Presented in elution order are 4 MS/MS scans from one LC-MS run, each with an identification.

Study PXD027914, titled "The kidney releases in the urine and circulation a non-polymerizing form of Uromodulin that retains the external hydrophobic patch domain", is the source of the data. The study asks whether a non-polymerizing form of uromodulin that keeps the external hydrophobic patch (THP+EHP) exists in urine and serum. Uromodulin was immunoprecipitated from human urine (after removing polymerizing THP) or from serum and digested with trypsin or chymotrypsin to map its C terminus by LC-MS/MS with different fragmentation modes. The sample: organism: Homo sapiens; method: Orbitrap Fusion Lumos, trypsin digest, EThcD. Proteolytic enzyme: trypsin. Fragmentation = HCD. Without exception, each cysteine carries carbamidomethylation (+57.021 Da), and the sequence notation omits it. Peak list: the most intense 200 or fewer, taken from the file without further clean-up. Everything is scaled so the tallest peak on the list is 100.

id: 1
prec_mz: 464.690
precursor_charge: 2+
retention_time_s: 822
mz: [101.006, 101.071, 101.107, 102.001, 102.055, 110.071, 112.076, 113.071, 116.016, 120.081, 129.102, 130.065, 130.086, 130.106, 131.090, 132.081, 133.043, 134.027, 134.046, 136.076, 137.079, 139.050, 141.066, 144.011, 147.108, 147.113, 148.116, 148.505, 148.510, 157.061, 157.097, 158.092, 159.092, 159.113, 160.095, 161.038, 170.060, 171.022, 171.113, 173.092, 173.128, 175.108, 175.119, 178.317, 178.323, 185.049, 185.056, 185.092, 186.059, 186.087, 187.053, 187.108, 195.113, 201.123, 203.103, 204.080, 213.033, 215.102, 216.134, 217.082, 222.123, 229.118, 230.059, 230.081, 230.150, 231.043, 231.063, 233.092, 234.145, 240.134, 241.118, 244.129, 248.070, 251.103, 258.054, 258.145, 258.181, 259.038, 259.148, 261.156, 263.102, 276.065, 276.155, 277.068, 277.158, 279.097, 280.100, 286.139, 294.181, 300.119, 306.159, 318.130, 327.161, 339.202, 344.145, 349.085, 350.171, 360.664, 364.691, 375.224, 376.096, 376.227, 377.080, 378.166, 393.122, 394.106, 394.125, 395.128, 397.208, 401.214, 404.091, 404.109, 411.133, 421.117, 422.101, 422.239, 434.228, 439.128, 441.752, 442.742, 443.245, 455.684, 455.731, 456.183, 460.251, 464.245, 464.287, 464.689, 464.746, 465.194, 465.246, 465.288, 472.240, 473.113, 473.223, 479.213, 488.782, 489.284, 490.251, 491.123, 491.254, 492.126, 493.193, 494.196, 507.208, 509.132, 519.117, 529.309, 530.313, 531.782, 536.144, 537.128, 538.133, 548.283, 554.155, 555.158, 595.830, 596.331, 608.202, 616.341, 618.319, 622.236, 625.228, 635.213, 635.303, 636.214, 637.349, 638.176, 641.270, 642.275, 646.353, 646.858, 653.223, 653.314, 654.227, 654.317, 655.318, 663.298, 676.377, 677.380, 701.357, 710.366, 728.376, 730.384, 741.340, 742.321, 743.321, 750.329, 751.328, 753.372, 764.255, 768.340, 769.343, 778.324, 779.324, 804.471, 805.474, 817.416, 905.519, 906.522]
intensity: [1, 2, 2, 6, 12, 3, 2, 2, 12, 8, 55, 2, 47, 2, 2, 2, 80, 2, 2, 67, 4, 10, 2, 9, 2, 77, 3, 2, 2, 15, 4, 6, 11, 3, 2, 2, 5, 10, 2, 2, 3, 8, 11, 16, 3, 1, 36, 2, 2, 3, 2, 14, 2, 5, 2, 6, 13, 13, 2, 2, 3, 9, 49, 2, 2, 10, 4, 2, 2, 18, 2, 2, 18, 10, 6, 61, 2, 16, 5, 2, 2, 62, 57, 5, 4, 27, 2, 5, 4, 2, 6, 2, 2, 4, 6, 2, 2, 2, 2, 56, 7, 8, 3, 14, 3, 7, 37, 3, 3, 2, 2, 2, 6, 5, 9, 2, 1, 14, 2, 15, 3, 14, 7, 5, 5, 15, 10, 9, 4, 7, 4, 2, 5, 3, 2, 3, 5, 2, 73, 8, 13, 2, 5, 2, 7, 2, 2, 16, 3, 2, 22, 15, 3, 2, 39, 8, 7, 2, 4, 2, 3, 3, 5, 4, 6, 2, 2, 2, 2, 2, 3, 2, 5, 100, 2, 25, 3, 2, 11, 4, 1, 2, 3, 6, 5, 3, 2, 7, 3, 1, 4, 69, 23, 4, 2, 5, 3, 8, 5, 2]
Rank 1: CDYDVEK
How sure: 0.99
Labelled peaks: immonium K (101.107) | immonium E (102.055) | y1-H2O (129.102) | y1-NH3 (130.086) | y1-H2O isotope (130.106) | y1-NH3 isotope (131.090) | a1 (133.043) | a1 isotope (134.046) | immonium Y (136.076) | immonium Y isotope (137.079) | y1 (147.113) | y1 isotope (148.116) | int(DV-CO) (187.108) | int(VE-CO) (201.123) | int(DV) (215.102) | int(VE) (229.118) | a2 (248.070) | int(DY-CO) (251.103) | b2-H2O (258.054) | y2-H2O (258.145) | y2-H2O isotope (259.148) | b2 (276.065) | y2 (276.155) | b2 isotope (277.068) | y2 isotope (277.158) | int(DY) (279.097) | int(DY) isotope (280.100) | y5 2+ (327.161) | int(DVE) (344.145) | y3 (375.224) | y3 isotope (376.227) | int(YDV) (378.166) | int(DYD) (394.125) | int(DYD) isotope (395.128) | a3 (411.133) | b3-H2O (421.117) | b3 (439.128) | p-H2O 2+ (455.684) | p-H2O 2+ isotope (456.183) | p 2+ (464.689) | p 2+ isotope (465.194) | y4-H2O (472.240) | y4-NH3 (473.223) | y4 (490.251) | y4 isotope (491.254) | int(DYDV) (493.193) | int(DYDV) isotope (494.196) | int(YDVE) (507.208) | b4-H2O (536.144) | b4 (554.155) | b4 isotope (555.158) | a5 (625.228) | b5-H2O (635.213) | y5-H2O (635.303) | b5-H2O isotope (636.214) | b5 (653.223) | y5 (653.314) | b5 isotope (654.227) | y5 isotope (654.317) | y5 2nd isotope (655.318) | y6-H2O (750.329) | y6-H2O isotope (751.328) | b6-H2O (764.255) | y6 (768.340) | y6 isotope (769.343)
Likely interfering peptide: TTDVATKFPERK (3+), giving b2 (203.103) | b3 (318.130) | y4 (529.309) | y5 (676.377) | y6 (804.471) | y7 (905.519)

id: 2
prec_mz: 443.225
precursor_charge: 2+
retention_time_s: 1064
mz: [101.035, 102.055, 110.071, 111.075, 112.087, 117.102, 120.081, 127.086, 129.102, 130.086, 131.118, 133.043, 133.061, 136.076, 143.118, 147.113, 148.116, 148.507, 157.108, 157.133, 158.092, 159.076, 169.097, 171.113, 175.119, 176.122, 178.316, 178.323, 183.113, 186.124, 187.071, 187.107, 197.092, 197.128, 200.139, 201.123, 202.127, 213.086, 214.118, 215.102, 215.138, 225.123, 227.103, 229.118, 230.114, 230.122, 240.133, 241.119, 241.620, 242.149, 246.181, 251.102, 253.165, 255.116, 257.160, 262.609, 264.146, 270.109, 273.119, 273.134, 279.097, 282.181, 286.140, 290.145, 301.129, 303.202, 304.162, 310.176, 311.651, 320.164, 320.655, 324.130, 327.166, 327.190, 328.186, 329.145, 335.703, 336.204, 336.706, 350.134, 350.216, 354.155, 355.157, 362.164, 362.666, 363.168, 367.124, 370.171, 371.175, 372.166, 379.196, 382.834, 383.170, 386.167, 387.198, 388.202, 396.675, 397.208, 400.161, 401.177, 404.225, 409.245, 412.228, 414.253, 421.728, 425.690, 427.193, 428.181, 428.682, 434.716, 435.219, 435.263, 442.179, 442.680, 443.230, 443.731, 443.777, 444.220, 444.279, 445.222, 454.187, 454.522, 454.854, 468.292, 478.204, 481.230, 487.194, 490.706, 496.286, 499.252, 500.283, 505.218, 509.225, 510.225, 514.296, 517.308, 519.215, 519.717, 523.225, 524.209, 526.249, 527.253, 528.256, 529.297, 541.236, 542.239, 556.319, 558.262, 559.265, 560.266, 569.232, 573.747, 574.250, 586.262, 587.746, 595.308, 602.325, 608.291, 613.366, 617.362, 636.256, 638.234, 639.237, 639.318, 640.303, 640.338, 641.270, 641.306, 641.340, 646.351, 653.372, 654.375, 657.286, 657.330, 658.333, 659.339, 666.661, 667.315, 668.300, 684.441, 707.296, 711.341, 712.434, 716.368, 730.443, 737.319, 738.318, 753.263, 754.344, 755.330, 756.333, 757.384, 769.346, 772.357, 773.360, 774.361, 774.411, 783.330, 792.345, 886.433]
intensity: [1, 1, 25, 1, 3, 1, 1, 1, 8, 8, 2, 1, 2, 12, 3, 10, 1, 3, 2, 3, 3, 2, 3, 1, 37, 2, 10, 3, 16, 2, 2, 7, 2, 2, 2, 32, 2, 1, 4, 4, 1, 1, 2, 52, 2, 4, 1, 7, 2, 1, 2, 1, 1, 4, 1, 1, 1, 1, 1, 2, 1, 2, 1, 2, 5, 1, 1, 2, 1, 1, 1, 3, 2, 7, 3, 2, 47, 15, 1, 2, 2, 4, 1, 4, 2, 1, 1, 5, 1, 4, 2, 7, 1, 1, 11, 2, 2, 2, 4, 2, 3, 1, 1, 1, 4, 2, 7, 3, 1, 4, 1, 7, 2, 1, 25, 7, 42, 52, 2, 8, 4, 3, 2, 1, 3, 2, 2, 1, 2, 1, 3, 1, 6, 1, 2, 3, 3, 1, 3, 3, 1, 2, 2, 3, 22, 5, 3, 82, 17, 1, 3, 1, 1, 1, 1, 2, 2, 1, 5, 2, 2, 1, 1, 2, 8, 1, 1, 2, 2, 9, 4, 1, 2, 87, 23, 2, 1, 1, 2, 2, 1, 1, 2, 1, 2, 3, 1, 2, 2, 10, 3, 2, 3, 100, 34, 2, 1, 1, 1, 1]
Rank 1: LDVNGPDR
How sure: 0.98
Labelled peaks: immonium R-NH3 (112.087) | y1-H2O (157.108) | y1-NH3 (158.092) | y1 (175.119) | y1 isotope (176.122) | int(VN-CO) (186.124) | int(DV-CO) (187.107) | a2 (201.123) | a2 isotope (202.127) | int(PD) (213.086) | int(VN) (214.118) | int(DV) (215.102) | b2 (229.118) | b2 isotope (230.122) | int(GPD) (270.109) | y2-NH3 (273.119) | y2 (290.145) | b3-H2O (310.176) | y6-H2O 2+ (320.164) | y6-NH3 2+ (320.655) | b3 (328.186) | int(DVN) (329.145) | y3-NH3 (370.171) | y3-NH3 isotope (371.175) | int(DVNG) (386.167) | y3 (387.198) | y3 isotope (388.202) | y4-NH3 (427.193) | b5 (499.252) | y5-NH3 (541.236) | y5-NH3 isotope (542.239) | y5 (558.262) | y5 isotope (559.265) | y5 2nd isotope (560.266) | y6-H2O (639.318) | y6-NH3 (640.303) | y6-NH3 isotope (641.306) | y6 (657.330) | y6 isotope (658.333) | y6 2nd isotope (659.339) | y7-H2O (754.344) | y7-NH3 (755.330) | y7-NH3 isotope (756.333) | y7 (772.357) | y7 isotope (773.360) | y7 2nd isotope (774.361)

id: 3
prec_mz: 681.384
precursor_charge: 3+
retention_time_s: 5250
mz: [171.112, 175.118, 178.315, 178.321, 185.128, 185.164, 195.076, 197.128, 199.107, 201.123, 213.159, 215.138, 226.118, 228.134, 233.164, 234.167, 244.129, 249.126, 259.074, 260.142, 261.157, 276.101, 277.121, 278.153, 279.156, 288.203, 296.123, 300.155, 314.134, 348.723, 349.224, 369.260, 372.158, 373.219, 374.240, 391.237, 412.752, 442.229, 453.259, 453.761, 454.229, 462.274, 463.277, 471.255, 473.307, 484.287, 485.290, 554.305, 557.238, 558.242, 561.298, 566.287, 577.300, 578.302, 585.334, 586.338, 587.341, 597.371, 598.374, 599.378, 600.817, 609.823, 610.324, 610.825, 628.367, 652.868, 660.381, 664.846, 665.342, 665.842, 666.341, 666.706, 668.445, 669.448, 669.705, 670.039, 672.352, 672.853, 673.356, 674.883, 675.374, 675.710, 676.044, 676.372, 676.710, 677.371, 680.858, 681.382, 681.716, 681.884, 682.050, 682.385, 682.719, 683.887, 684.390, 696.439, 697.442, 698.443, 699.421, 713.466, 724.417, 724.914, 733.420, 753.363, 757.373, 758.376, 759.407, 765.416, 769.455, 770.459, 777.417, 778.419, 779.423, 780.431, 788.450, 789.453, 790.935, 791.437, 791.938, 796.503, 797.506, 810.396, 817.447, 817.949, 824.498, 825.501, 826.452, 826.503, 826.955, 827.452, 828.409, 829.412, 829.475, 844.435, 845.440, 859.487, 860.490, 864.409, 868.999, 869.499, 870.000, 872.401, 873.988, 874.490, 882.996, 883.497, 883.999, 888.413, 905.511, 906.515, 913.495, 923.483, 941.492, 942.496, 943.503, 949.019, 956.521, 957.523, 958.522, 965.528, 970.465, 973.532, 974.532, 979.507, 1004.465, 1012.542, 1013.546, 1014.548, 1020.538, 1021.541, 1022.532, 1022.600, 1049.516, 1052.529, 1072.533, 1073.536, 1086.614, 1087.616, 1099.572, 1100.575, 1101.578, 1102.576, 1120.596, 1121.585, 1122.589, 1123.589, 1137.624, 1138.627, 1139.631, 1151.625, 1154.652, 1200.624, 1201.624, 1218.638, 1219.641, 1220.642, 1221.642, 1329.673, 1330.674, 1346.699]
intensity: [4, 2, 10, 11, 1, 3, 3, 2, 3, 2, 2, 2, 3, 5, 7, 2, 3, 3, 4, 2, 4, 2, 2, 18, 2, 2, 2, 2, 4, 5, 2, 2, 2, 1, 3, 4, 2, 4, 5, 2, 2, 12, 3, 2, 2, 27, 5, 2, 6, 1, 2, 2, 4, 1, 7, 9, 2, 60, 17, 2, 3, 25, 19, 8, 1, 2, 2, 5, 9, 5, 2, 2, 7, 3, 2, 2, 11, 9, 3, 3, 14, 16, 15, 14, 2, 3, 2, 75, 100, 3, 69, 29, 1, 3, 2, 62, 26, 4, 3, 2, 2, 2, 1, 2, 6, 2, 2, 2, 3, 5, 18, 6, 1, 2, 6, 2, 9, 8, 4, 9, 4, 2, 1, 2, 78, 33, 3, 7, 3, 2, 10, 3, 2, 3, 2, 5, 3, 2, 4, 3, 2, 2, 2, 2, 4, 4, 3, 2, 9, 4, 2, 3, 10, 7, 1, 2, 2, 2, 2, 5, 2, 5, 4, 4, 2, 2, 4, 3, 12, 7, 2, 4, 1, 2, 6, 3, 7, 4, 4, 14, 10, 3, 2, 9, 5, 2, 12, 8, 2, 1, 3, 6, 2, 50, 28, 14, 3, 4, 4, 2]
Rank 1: RVLDIVQPTDKTVDALMK
How sure: 0.99
Labelled peaks: int(PT-CO) (171.112) | int(AL) (185.128) | int(VL-CO) (185.164) | int(PT) (199.107) | int(TV) (201.123) | int(VL) (213.159) | int(QP) (226.118) | int(VQ) (228.134) | int(DK) (244.129) | y2-H2O (260.142) | y2 (278.153) | y2 isotope (279.156) | int(PTD-H2O) (296.123) | int(DAL) (300.155) | int(PTD) (314.134) | b6 2+ (348.723) | b6 2+ isotope (349.224) | b3 (369.260) | y3 (391.237) | b7 2+ (412.752) | int(PTDK) (442.229) | y8 2+ (453.259) | y8 2+ isotope (453.761) | y4 (462.274) | y4 isotope (463.277) | b4 (484.287) | b4 isotope (485.290) | y10 2+ (561.298) | y5 (577.300) | y5 isotope (578.302) | b5 (597.371) | b5 isotope (598.374) | b5 2nd isotope (599.378) | y11-H2O 2+ (600.817) | y11 2+ (609.823) | y11 2+ isotope (610.324) | y11 2+ 2nd isotope (610.825) | y12-H2O 2+ (664.846) | y12-NH3 2+ (665.342) | y12-NH3 2+ isotope (665.842) | y12-NH3 2+ 2nd isotope (666.341) | a6 (668.445) | a6 isotope (669.448) | b12-H2O 2+ (674.883) | p-H2O 3+ (675.374) | p-H2O 3+ isotope (675.710) | p-H2O 3+ 2nd isotope (676.044) | p-H2O 3+ 3rd isotope (676.372) | p 3+ (681.382) | p 3+ isotope (681.716) | p 3+ 2nd isotope (682.050) | p 3+ 3rd isotope (682.385) | b12 2+ (683.887) | b12 2+ isotope (684.390) | b6 (696.439) | b6 isotope (697.442) | b6 2nd isotope (698.443) | b13-H2O 2+ (724.417) | b13-H2O 2+ isotope (724.914) | b13 2+ (733.420) | y7-H2O (759.407) | y7 (777.417) | y7 isotope (778.419) | y7 2nd isotope (779.423) | b14 2+ (790.935) | b14 2+ isotope (791.437) | b14 2+ 2nd isotope (791.938) | a7 (796.503) | a7 isotope (797.506) | b15-H2O 2+ (817.447) | b15-H2O 2+ isotope (817.949) | b7 (824.498) | b7 isotope (825.501) | b15 2+ (826.452) | b7 2nd isotope (826.503) | b15 2+ isotope (826.955) | b15 2+ 2nd isotope (827.452) | b16-H2O 2+ (873.988) | b16-H2O 2+ isotope (874.490) | b16 2+ (882.996) | b16 2+ isotope (883.497) | b16 2+ 2nd isotope (883.999) | y8 (905.511) | y8 isotope (906.515) | y9 (1020.538) | y9 isotope (1021.541) | b9 (1022.600) | b10-NH3 (1120.596) | y10 (1121.585) | y10 isotope (1122.589) | y10 2nd isotope (1123.589) | b10 (1137.624) | b10 isotope (1138.627) | b10 2nd isotope (1139.631) | y11-H2O (1200.624) | y11-H2O isotope (1201.624) | y11 (1218.638) | y11 isotope (1219.641) | y11 2nd isotope (1220.642) | y11 3rd isotope (1221.642) | y12-NH3 (1329.673) | y12-NH3 isotope (1330.674) | y12 (1346.699)

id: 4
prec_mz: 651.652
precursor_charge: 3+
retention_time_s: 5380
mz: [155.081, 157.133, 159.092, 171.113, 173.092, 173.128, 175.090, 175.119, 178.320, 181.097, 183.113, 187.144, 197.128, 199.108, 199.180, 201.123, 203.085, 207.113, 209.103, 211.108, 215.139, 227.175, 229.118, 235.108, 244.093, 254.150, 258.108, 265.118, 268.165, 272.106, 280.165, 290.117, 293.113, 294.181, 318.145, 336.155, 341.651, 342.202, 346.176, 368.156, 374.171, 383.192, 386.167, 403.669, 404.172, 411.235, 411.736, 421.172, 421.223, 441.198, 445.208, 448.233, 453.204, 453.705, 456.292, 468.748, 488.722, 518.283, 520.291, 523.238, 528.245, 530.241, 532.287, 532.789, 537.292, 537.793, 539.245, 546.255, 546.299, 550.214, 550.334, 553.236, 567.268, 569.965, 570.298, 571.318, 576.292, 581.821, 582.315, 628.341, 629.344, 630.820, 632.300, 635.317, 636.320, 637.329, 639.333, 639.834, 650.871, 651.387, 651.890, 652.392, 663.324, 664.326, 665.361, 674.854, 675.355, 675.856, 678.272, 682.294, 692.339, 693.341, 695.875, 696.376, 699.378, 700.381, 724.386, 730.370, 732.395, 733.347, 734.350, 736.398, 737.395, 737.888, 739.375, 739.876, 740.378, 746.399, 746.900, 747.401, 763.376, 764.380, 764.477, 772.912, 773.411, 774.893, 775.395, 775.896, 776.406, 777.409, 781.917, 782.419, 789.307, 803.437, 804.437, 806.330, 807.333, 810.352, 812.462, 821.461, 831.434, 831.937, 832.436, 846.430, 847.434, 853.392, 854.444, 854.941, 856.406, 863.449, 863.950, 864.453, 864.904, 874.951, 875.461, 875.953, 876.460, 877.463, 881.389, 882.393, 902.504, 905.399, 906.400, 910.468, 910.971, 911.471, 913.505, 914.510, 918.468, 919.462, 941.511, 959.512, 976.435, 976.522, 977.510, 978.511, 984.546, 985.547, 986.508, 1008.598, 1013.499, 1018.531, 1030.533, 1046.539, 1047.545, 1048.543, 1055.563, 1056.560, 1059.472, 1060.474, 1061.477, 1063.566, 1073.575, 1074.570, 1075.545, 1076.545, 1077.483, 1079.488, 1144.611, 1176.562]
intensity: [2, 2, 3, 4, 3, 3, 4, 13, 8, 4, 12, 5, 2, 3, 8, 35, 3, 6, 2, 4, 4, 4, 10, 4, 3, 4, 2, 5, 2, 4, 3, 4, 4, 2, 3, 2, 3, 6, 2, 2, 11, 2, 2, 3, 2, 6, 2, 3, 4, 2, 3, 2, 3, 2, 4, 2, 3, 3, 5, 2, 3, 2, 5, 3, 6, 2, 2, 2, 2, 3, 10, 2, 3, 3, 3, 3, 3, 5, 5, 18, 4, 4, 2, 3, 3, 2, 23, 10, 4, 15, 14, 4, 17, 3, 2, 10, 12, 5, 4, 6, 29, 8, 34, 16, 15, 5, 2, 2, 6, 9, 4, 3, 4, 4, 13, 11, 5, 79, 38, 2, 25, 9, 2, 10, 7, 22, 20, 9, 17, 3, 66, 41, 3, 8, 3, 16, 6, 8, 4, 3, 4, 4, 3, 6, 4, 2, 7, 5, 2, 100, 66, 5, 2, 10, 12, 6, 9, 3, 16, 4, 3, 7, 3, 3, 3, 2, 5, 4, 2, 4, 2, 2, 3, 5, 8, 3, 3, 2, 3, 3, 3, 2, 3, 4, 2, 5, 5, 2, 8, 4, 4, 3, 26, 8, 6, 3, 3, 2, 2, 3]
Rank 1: YEQEQQVATLAGDVVM(+15.99)R
How sure: 0.99
Labelled peaks: y1 (175.119) | a2 (265.118) | b2 (293.113) | b3 (421.172) | y3 (421.223) | y4-CH4SO (456.292) | y4 (520.291) | b4 (550.214) | y5-CH4SO (571.318) | y6-CH4SO (628.341) | y6-CH4SO isotope (629.344) | y5 (635.317) | y5 isotope (636.320) | b5 (678.272) | y6 (692.339) | y6 isotope (693.341) | y7-CH4SO (699.378) | y7-CH4SO isotope (700.381) | y7 (763.376) | y7 isotope (764.380) | b6-NH3 (789.307) | b6 (806.330) | b6 isotope (807.333) | y8-CH4SO (812.462) | b7 (905.399) | b7 isotope (906.400) | y9-CH4SO (913.505) | y9-CH4SO isotope (914.510) | b8 (976.435) | y9 (977.510) | y9 isotope (978.511) | y10-CH4SO (984.546) | y10-CH4SO isotope (985.547) | y10-H2O (1030.533) | y10 (1048.543) | b9-H2O (1059.472) | b9-H2O isotope (1060.474) | b9-H2O 2nd isotope (1061.477) | b9 (1077.483)
Likely interfering peptide: LIDLLTEAQER (2+), giving b2 (227.175) | b3 (342.202) | y5 (632.300) | y6 (733.347) | y7 (846.430) | y8 (959.512)